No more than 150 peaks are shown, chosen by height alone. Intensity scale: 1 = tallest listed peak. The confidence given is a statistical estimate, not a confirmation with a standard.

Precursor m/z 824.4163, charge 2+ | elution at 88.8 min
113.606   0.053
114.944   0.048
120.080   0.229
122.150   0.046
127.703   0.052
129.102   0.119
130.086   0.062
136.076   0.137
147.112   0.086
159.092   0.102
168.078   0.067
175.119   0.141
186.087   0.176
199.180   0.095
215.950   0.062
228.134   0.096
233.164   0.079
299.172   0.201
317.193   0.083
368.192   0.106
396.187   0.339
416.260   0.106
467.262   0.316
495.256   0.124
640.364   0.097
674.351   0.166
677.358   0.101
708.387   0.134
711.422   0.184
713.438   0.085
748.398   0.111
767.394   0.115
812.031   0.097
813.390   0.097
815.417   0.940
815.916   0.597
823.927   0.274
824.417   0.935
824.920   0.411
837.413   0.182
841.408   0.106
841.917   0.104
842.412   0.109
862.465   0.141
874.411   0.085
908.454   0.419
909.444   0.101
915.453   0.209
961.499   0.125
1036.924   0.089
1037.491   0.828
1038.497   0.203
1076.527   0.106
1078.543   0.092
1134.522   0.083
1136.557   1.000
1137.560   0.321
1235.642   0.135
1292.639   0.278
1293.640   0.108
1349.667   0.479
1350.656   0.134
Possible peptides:
1. QGLGGVVEAYEEVAAR, 90%
Modified residues: none; Mass error: -5.1 ppm; Share of listed intensity explained: 67%; Neutral mass: 1646.818 Da; Order not fixed by the main ion series: Q1-G2
Matched peaks:
- y1, 175.119
- y3, 317.193
- y4, 416.260
- y6, 674.351
- y7, 837.413
- y8, 908.454
- y9, 1037.491
- y10, 1136.557
- y11, 1235.642
- y12, 1292.639
- y13, 1349.667
- b2, 186.087
- b3, 299.172
- b2-H2O, 168.078
- b5-NH3, 396.187
- b6-NH3, 495.256
- precursor-H2O²⁺, 815.417
- precursor²⁺, 824.417
- int(GLG), 228.134
- immonium Y, 136.076
- precursor-H2O²⁺+i, 815.916
- precursor²⁺+i, 824.920
- y9+i, 1038.497
- y10+i, 1137.560
- y12+i, 1293.640

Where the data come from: Digest: trypsin. Tandem mass spectra were obtained on LTQ Orbitrap by means of HCD fragmentation.